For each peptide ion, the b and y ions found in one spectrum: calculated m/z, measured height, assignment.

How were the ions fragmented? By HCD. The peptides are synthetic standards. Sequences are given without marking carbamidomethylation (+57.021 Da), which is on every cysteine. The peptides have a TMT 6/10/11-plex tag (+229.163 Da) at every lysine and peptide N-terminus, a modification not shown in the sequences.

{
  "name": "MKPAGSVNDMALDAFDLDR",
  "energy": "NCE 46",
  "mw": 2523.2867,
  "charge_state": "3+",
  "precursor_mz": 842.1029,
  "mz": [175.119, 290.146, 359.738, 361.211, 403.230, 408.264, 443.783, 472.294, 515.810, 518.257, 565.344, 622.365, 641.293, 665.325, 679.879, 718.469, 736.362, 745.399, 780.918, 815.521, 851.389, 886.558, 943.580, 964.473, 1030.612, 1035.510, 1166.551, 1281.578, 1358.750],
  "intensity": [999, 80, 160, 290, 569, 30, 130, 210, 290, 80, 80, 110, 60, 50, 579, 130, 390, 40, 20, 10, 70, 20, 40, 40, 40, 50, 50, 10, 20],
  "assignment": ["y1+", "y2+", "b2++", "b1+", "y3+", "b3++", "b4++", "b5++", "b6++", "y4+", "b7++", "b8++", "y11++", "y5+", "b9++", "b2+", "y6+", "b10++", "b11++", "b3+", "y7+", "b4+", "b5+", "y8+", "b6+", "y9+", "y10+", "y11+", "b9+"]
}

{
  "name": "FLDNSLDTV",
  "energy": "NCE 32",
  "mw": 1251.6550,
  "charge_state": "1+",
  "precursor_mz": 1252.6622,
  "mz": [377.239, 490.323, 605.350, 719.393, 806.425, 919.509, 1034.536, 1135.583],
  "intensity": [509, 320, 999, 330, 420, 220, 729, 130],
  "assignment": ["b1+", "b2+", "b3+", "b4+", "b5+", "b6+", "b7+", "b8+"]
}

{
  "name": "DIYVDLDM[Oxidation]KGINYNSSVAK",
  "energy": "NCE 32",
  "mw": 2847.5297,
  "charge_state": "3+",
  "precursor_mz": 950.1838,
  "mz": [345.197, 376.276, 447.313, 458.281, 621.345, 633.413, 720.445, 834.488, 835.440, 869.479, 893.500, 926.500, 948.524, 997.552, 1007.556, 1063.551, 1065.053, 1111.594, 1281.700],
  "intensity": [833, 833, 500, 500, 500, 333, 666, 500, 999, 333, 666, 166, 166, 333, 333, 999, 166, 333, 166],
  "assignment": ["b1+", "y1+", "y2+", "b2+", "b3+", "y4+", "y5+", "y6+", "b5+", "b11++", "y12++", "b12++", "b6+", "y7+", "y14++", "b7+", "b14++", "y8+", "y10+"]
}

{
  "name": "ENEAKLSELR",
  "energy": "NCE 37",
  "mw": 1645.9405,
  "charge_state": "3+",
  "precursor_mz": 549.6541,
  "mz": [175.119, 288.203, 359.213, 417.246, 473.256, 504.278, 515.800, 523.332, 572.342, 587.853, 602.298, 615.858, 617.362, 644.875, 673.335, 680.380, 736.922],
  "intensity": [460, 909, 120, 20, 60, 60, 370, 160, 190, 50, 120, 290, 70, 160, 70, 999, 240],
  "assignment": ["y1+", "y2+", "b1+", "y3+", "b2+", "y4+", "b5++", "y7++", "b6++", "y8++", "b3+", "b7++", "y5+", "y9++", "b4+", "b8++", "b9++"]
}

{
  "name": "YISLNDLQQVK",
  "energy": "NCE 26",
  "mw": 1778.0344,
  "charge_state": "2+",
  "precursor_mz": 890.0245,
  "mz": [376.276, 393.234, 475.344, 506.318, 593.350, 603.403, 706.434, 731.461, 820.477, 844.545, 935.504, 959.572, 1048.588, 1073.615, 1176.646, 1186.699, 1273.731, 1304.705, 1386.815, 1403.773],
  "intensity": [999, 759, 370, 739, 310, 360, 280, 280, 180, 819, 909, 170, 210, 320, 210, 160, 509, 220, 270, 290],
  "assignment": ["y1+", "b1+", "y2+", "b2+", "b3+", "y3+", "b4+", "y4+", "b5+", "y5+", "b6+", "y6+", "b7+", "y7+", "b8+", "y8+", "y9+", "b9+", "y10+", "b10+"]
}

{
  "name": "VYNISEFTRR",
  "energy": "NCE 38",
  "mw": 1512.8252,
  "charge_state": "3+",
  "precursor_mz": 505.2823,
  "mz": [166.114, 175.119, 216.638, 290.172, 329.239, 331.220, 354.693, 398.209, 432.268, 454.751, 492.302, 511.773, 579.336, 593.304, 606.345, 670.364, 708.379, 719.429, 795.411, 806.461, 908.495, 935.504, 1183.620],
  "intensity": [20, 460, 20, 250, 280, 20, 50, 90, 60, 40, 440, 50, 100, 200, 999, 140, 50, 160, 90, 60, 10, 60, 20],
  "assignment": ["y2++", "y1+", "y3++", "y4++", "b1+", "y2+", "y5++", "y6++", "y3+", "y7++", "b2+", "y8++", "y4+", "y9++", "b3+", "b9++", "y5+", "b4+", "y6+", "b5+", "y7+", "b6+", "b8+"]
}

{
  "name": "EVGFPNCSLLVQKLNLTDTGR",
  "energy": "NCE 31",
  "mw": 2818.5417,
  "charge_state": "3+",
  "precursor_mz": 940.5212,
  "mz": [175.119, 232.140, 333.188, 359.213, 448.215, 458.281, 515.303, 549.263, 623.869, 662.371, 687.899, 737.433, 776.390, 793.975, 850.517, 873.467, 889.474, 894.033, 966.045, 974.048, 1022.587, 1031.070, 1079.596, 1120.529, 1136.150, 1153.130, 1181.641, 1186.674, 1231.175, 1233.614, 1244.188, 1246.732, 1294.712, 1323.222, 1346.698, 1374.790, 1445.766, 1473.859, 1573.825, 1586.943],
  "intensity": [100, 40, 889, 250, 60, 190, 130, 60, 50, 549, 90, 130, 130, 100, 40, 70, 120, 50, 200, 40, 230, 60, 769, 70, 130, 90, 310, 100, 230, 110, 999, 80, 50, 150, 80, 150, 50, 110, 20, 50],
  "assignment": ["y1+", "y2+", "y3+", "b1+", "y4+", "b2+", "b3+", "y5+", "y9++", "b4+", "y10++", "y11++", "y7+", "y12++", "y13++", "b6+", "y8+", "y14++", "b13++", "y15++", "b14++", "y16++", "y17++", "b8+", "b16++", "y18++", "y19++", "b17++", "y20++", "b9+", "b18++", "y9+", "b19++", "b20++", "b10+", "y10+", "b11+", "y11+", "b12+", "y12+"]
}

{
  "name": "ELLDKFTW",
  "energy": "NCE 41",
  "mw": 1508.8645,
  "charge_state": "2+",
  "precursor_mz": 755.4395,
  "mz": [205.097, 306.145, 359.213, 472.297, 529.337, 585.381, 602.871, 653.395, 700.408, 810.471, 925.498, 1038.582, 1151.666],
  "intensity": [80, 20, 759, 589, 180, 290, 80, 110, 999, 390, 160, 110, 150],
  "assignment": ["y1+", "y2+", "b1+", "b2+", "b5++", "b3+", "b6++", "b7++", "b4+", "y4+", "y5+", "y6+", "y7+"]
}

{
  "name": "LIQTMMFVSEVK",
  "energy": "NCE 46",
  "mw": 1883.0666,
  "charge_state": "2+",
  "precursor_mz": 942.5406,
  "mz": [343.254, 376.276, 456.338, 475.344, 584.397, 604.387, 685.445, 691.419, 790.487, 816.485, 937.556, 947.526, 1094.594],
  "intensity": [999, 360, 410, 160, 370, 40, 320, 110, 40, 200, 30, 110, 40],
  "assignment": ["b1+", "y1+", "b2+", "y2+", "b3+", "y3+", "b4+", "y4+", "y5+", "b5+", "y6+", "b6+", "b7+"]
}

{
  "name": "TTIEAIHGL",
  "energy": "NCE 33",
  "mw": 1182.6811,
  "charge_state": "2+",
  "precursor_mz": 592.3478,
  "mz": [189.123, 326.182, 331.218, 432.266, 439.266, 498.290, 510.303, 526.801, 545.350, 674.392, 745.429, 853.478, 858.513],
  "intensity": [20, 759, 30, 40, 30, 390, 30, 280, 90, 310, 969, 10, 999],
  "assignment": ["y2+", "y3+", "b1+", "b2+", "y4+", "b7++", "y5+", "b8++", "b3+", "b4+", "b5+", "y8+", "b6+"]
}

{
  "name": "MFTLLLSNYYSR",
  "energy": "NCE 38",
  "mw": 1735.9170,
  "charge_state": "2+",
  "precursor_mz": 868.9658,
  "mz": [175.119, 262.151, 361.211, 425.214, 508.279, 588.278, 609.327, 722.411, 789.353, 835.495, 902.437, 948.579, 1015.521, 1035.611, 1128.605, 1149.654, 1229.652, 1376.721],
  "intensity": [629, 90, 999, 100, 470, 350, 689, 769, 280, 929, 280, 260, 280, 230, 230, 130, 230, 450],
  "assignment": ["y1+", "y2+", "b1+", "y3+", "b2+", "y4+", "b3+", "b4+", "y6+", "b5+", "y7+", "b6+", "y8+", "b7+", "y9+", "b8+", "y10+", "y11+"]
}

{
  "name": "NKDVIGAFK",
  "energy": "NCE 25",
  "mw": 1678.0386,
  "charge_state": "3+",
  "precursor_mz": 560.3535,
  "mz": [344.213, 351.239, 376.276, 408.753, 458.287, 514.829, 523.344, 543.340, 578.858, 594.381, 651.403, 652.392, 668.424, 764.487, 863.555, 915.566, 978.582],
  "intensity": [20, 50, 60, 999, 480, 490, 80, 150, 150, 70, 410, 140, 20, 190, 350, 30, 20],
  "assignment": ["b1+", "b2++", "y1+", "b3++", "b4++", "b5++", "y2+", "b6++", "b7++", "y3+", "y4+", "b8++", "y8++", "y5+", "y6+", "b4+", "y7+"]
}

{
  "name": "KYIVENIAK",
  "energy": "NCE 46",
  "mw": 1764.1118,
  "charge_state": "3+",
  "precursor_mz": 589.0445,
  "mz": [294.218, 375.749, 376.276, 432.291, 447.313, 481.826, 546.347, 560.397, 587.428, 603.368, 674.440, 750.491, 803.482, 863.576, 962.644, 1091.687, 1205.729],
  "intensity": [519, 959, 500, 809, 999, 250, 420, 250, 330, 320, 290, 360, 240, 200, 130, 170, 150],
  "assignment": ["b1++", "b2++", "y1+", "b3++", "y2+", "b4++", "b5++", "y3+", "b1+", "b6++", "y4+", "b2+", "y5+", "b3+", "b4+", "b5+", "b6+"]
}

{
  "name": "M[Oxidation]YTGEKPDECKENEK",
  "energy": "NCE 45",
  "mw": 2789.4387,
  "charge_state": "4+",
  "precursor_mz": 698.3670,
  "mz": [376.276, 377.206, 505.318, 540.269, 553.335, 619.361, 633.350, 655.362, 697.871, 698.863, 717.384, 748.404, 751.066, 755.385, 763.384, 803.911, 805.421, 805.731, 1105.662, 1207.627, 1208.092, 1394.735, 1606.815],
  "intensity": [999, 140, 370, 40, 140, 699, 260, 150, 649, 160, 460, 519, 90, 140, 639, 689, 140, 80, 60, 390, 340, 90, 170],
  "assignment": ["y1+", "b1+", "y2+", "b2+", "y5++", "y3+", "y6++", "y10+++", "y7++", "b8++", "y12+++", "y4+", "y13+++", "y8++", "b9++", "y9++", "y14+++", "b14+++", "y5+", "y14++", "b14++", "y7+", "y9+"]
}